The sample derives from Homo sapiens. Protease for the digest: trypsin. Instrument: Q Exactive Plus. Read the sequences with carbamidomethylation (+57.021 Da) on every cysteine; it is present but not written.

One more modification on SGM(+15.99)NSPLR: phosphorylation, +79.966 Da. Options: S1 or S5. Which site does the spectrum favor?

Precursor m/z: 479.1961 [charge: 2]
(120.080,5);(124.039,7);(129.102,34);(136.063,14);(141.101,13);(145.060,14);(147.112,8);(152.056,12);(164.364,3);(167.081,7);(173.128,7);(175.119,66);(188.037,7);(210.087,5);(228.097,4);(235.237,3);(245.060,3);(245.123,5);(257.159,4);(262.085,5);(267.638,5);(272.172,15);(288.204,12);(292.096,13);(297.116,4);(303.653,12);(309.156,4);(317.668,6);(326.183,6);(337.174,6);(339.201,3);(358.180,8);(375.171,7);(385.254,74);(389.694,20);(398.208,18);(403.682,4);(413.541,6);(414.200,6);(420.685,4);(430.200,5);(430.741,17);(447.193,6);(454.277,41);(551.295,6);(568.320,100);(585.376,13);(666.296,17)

The fragment evidence, b(2) at 145.060, b(3) at 292.096 and y(5) at 666.296, agrees with S5 but not with S1. Answer: S5 (SGM(+15.99)NS(+79.97)PLR).

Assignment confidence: 0.99
Fragment matches: {"145.06": "b(2)", "175.12": "y(1)", "228.10": "b(3)-CH4SO", "262.09": "M(+15.99)N internal", "288.20": "y(2)", "292.10": "b(3)", "358.18": "y(6)-H3PO4^2+", "385.25": "y(3)", "447.19": "precursor-CH4SO^2+", "454.28": "y(4)-H3PO4", "568.32": "y(5)-H3PO4", "666.30": "y(5)"}